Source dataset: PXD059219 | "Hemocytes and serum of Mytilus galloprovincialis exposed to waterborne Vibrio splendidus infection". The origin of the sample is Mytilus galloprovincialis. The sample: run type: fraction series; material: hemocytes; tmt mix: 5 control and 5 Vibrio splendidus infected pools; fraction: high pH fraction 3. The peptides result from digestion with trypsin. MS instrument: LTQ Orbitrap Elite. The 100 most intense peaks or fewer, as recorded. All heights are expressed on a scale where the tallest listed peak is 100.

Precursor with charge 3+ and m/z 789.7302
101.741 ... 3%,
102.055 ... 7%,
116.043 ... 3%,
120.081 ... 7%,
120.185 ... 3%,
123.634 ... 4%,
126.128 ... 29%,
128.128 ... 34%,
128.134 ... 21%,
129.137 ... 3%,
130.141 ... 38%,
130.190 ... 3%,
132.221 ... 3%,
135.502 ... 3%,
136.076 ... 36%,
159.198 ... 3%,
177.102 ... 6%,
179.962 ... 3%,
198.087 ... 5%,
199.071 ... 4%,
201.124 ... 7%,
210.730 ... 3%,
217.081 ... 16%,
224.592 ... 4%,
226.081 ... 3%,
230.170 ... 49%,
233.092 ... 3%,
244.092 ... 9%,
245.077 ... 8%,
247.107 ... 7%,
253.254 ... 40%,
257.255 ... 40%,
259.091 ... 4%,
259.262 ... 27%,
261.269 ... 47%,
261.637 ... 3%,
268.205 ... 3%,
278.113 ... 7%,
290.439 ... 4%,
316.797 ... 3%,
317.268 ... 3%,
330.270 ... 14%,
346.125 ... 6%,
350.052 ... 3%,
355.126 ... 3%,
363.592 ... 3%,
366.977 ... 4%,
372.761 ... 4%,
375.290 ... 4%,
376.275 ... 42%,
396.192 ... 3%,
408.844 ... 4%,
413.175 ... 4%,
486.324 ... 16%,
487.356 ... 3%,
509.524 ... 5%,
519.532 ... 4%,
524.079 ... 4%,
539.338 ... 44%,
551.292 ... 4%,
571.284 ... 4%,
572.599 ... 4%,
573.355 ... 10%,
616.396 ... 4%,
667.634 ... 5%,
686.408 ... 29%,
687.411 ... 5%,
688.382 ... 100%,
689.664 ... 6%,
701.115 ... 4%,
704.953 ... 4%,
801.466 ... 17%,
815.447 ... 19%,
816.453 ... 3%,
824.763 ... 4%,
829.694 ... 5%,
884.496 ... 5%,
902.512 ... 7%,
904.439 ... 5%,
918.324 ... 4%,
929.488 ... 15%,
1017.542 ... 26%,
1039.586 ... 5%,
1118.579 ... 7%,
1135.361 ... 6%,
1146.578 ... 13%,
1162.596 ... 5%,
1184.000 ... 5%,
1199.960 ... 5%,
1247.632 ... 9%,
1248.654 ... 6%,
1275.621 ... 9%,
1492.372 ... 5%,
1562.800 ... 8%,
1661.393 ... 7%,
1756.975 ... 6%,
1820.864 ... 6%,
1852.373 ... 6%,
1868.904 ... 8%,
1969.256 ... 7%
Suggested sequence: K[+229.1629]QSDITDEEYNEFYK[+229.1629] (firm)
Modified residues: a TMT 6/10/11-plex tag on K1 and a TMT 6/10/11-plex tag on K15; Formula: C100[13C]8H161N21[15N]2O36; Theoretical neutral mass: 2366.1684 Da; Precursor error: +0.2 ppm; Cleavages seen: 13 of 14; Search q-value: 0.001; Protein's organism: Mytilus galloprovincialis; Order not fixed by the main ion series: K1-Q2
Labelled peaks: imm E at 102.055, imm F at 120.081, reporter ion at 126.128, reporter ion at 128.128, reporter ion at 128.134, reporter ion at 129.137, reporter ion at 130.141, imm Y at 136.076, internal TD-H2O at 199.071, internal TD at 217.081, internal NE-H2O at 226.081, intact tag at 230.170, internal NE at 244.092, internal DE at 245.077, internal EE at 259.091, internal YN at 278.113, a1 at 330.270, internal TDE at 346.125, y1 at 376.275, b2 at 486.324, y2 at 539.338, b3 at 573.355, y3 at 686.408, y3 iso1 at 687.411, b4 at 688.382, b5 at 801.466, y4 at 815.447, y4 iso1 at 816.453, b6-H2O at 884.496, b6 at 902.512, y5 at 929.488, b7 at 1017.542, b8 at 1146.578, a9 at 1247.632, b9 at 1275.621